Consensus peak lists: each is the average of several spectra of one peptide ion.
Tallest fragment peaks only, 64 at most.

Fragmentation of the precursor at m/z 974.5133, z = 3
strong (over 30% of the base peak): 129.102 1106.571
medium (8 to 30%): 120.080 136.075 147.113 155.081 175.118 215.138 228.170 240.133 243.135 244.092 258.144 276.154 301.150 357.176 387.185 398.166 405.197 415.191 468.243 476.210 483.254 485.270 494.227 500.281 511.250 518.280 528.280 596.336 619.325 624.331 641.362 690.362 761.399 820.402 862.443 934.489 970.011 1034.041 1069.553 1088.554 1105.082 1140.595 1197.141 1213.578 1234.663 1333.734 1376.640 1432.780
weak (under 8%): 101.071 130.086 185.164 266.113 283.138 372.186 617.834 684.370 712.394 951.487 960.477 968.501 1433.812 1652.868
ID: KE(co2)NIIAAAQAGASGYVVKPFTAATLEEK [95%]
Theoretical neutral mass: 2920.5182 Da
Protein match: Chemotaxis protein CheY (cheY, P0AE67)
Residues whose order the peaks leave open: K1-I4, G11-S13, G14-Y15, P19-F20
Annotation:
- y10, 1106.571
- y1-H2O, 129.102
- y11, 1234.663
- y23²⁺, 1140.595
- immonium Y, 136.075
- y12, 1333.734
- y2-H2O, 258.144
- b4-H2O, 511.250
- b9-H2O²⁺, 483.254
- y1, 147.113
- y21²⁺, 1069.553
- y24²⁺, 1197.141
- y22²⁺, 1105.082
- y19²⁺, 970.011
- b3-H2O, 398.166
- y2, 276.154
- y5, 619.325
- immonium F, 120.080
- y18²⁺, 934.489
- y3, 405.197
- y4, 518.280
- y3-H2O, 387.185
- y8, 862.443
- int LE, 243.135
- y13, 1432.780
- y20²⁺, 1034.041
- y6, 690.362
- int VK, 228.170
- y10-H2O, 1088.554
- y7, 761.399
- int TL, 215.138
- b5-H2O, 624.331
- y1-NH3, 130.086
- immonium Q, 101.071
- y11²⁺, 617.834
- precursor-H2O³⁺, 968.501
- y15, 1652.868

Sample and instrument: The sample comes from Escherichia coli. The spectra were recorded with HCD fragmentation.